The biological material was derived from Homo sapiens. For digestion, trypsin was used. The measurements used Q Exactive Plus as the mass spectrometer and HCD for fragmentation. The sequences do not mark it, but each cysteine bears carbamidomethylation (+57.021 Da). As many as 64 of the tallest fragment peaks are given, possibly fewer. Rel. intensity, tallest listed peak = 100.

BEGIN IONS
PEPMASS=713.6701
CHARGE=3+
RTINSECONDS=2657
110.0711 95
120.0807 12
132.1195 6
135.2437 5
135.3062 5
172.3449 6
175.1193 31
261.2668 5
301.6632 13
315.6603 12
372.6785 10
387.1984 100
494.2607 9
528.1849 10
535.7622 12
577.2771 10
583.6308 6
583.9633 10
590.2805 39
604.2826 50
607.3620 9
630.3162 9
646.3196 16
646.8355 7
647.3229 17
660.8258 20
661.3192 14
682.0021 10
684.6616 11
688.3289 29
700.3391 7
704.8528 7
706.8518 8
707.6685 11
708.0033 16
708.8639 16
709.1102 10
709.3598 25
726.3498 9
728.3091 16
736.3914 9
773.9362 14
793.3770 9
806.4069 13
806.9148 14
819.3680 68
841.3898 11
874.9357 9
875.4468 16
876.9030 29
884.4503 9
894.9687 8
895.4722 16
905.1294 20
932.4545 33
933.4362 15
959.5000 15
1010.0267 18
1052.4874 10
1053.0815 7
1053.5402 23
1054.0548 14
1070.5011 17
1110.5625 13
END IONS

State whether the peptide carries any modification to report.
Affirmative: deamidation on N2.

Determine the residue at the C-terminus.
Arginine, written R.

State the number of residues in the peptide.
20 residues long.

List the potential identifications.
SN(+0.98)GMHSLIATGHLMSVDPDR
Confidence: very likely
Next best: none

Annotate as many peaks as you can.
387.1984 = y3, 110.0711 = Imm-H, 819.3680 = y7, 604.2826 = b12²⁺, 932.4545 = y8, 175.1193 = y1, 876.9030 = b17²⁺, 688.3289 = y6, 660.8258 = b13²⁺, 1070.5011 = b11, 728.3091 = b7, 708.0033 = parent-NH3³⁺, 646.3196 = y18³⁺, 806.9148 = y15²⁺ isotope, 806.4069 = y15²⁺, 841.3898 = b8, 684.6616 = y19³⁺, 707.6685 = parent-H2O³⁺, 528.1849 = b5, 1052.4874 = b11-H2O, 874.9357 = y16²⁺, 726.3498 = b14²⁺